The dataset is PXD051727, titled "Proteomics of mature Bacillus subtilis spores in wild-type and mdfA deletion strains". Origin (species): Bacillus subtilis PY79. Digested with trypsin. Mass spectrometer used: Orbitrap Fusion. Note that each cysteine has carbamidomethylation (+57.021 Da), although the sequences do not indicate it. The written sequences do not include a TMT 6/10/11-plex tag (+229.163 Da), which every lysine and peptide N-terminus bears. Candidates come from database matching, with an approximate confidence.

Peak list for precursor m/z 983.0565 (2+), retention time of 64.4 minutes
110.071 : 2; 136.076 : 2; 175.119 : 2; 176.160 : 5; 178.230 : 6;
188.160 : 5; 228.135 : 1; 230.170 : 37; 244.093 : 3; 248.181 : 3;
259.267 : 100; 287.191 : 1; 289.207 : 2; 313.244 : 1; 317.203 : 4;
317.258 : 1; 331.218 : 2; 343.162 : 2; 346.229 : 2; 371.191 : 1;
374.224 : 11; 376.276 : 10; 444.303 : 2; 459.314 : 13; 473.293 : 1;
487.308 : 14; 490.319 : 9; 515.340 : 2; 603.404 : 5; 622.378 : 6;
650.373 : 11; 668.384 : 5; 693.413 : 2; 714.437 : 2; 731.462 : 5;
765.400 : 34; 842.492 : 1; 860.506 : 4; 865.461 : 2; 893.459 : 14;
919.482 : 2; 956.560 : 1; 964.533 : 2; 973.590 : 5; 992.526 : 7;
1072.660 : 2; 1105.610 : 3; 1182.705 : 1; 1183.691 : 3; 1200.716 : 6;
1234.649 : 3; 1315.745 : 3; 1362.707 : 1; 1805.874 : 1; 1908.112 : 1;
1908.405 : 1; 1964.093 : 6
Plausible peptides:
1) SGLYDQVIEQLNK	0.99
Modifications: only the fixed ones
Formula: C82[13C]8H147N19[15N]2O27
Calculated monoisotopic mass: 1964.0984 Da
Precursor mass error: +0.0 ppm
Matched intensity: 61%
Bond coverage: 12 of 12
Protein: Probable NADH-dependent butanol dehydrogenase 1 (yugJ, O05239)
Location: 45-57
Protein's organism: Bacillus subtilis
Observed mass: 1964.098 Da
Peak assignments: 376.276 y1, 490.319 y2, 603.404 y3, 731.462 y4, 860.506 y5, 973.590 y6, 1072.660 y7, 1200.716 y8, 1315.745 y9, 317.203 b1, 374.224 b2, 487.308 b3, 650.373 b4, 765.400 b5, 893.459 b6, 992.526 b7, 1105.610 b8, 1234.649 b9, 1362.707 b10, 473.293 y2-NH3, 714.437 y4-NH3, 842.492 y5-H2O, 956.560 y6-NH3, 1182.705 y8-H2O, 1183.691 y8-NH3, 289.207 a1, 346.229 a2, 459.314 a3, 622.378 a4, 865.461 a6, 964.533 a7, 228.135 int(QV), 244.093 int(DQ), 343.162 int(DQV), 371.191 int(IEQ), 136.076 Imm-Y, 230.170 tag ion